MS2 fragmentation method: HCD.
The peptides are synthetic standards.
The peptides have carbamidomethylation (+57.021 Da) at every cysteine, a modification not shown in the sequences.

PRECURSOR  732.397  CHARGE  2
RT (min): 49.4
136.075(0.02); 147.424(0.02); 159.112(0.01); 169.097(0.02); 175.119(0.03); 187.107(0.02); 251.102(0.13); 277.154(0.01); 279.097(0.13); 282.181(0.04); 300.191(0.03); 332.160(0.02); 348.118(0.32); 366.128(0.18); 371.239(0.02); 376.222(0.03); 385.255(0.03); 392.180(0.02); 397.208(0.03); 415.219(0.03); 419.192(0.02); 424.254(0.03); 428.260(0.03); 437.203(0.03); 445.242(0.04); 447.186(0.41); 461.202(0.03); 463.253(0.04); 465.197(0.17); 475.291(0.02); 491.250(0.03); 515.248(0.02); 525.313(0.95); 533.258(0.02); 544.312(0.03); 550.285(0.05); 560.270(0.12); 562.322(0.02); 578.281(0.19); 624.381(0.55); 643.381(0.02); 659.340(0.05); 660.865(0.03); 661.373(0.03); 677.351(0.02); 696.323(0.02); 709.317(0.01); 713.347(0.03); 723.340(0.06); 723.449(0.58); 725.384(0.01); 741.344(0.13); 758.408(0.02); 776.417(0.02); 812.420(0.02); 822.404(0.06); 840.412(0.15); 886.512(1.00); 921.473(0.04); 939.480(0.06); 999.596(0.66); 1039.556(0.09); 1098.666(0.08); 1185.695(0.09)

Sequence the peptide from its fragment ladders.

The uncharged mass of the precursor at m/z 732.397 (2+) is 1462.779 Da.

From the C-terminus, the y series, with water plus one proton (19.018) as its origin:
y1 175.119: +156.101 = R
y3 371.239: +196.120 = tentatively P + V, order unknown
y4 428.260: +57.021 = G
y5 525.313: +97.053 = P
y6 624.381: +99.068 = V
y7 723.449: +99.068 = V
y8 886.512: +163.063 = Y
y9 999.596: +113.084 = L/I
y10 1098.666: +99.070 = V
y11 1185.695: +87.029 = S
MH+ - last y ion: 278.09 = tentatively D + Y, or F + M, or M + M(+15.99), order unknown

b ladder, read from the N-terminal end, beginning with a proton (1.007):
b2 279.097: +278.090 = tentatively D + Y, or F + M, or M + M(+15.99), order unknown
b3 366.128: +87.031 = S
b4 465.197: +99.069 = V
b5 578.281: +113.084 = L/I
b6 741.344: +163.063 = Y
b7 840.412: +99.068 = V
b8 939.480: +99.068 = V

Combined: {278.090}SVLYVVPG{196.120}R. These steps give only the mass of each gap. Leu and Ile weigh the same, so both are written L.

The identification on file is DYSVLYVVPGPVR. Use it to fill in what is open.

DY accounts for the 278.090 gap (calc. 278.090).
PV accounts for the 196.120 gap (calc. 196.121).
Whole peptide: calculated 1462.782 Da, measured 1462.779.

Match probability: 0.99
Fragment annotation:
136.075,imm. Y
159.112,internal SV-CO
169.097,internal SV-H2O
175.119,y1
187.107,internal SV
251.102,a2
277.154,internal LY
279.097,b2
282.181,internal SVL-H2O
300.191,internal SVL
348.118,b3-H2O
366.128,b3
371.239,y3
376.222,internal VLY
428.260,y4
437.203,a4
447.186,b4-H2O
463.253,internal YSVL
465.197,b4
475.291,internal VLYV
525.313,y5
550.285,a5
560.270,b5-H2O
578.281,b5
624.381,y6
713.347,a6
723.340,b6-H2O
723.449,y7
741.344,b6
812.420,a7
822.404,b7-H2O
840.412,b7
886.512,y8
921.473,b8-H2O
939.480,b8
999.596,y9
1098.666,y10
1185.695,y11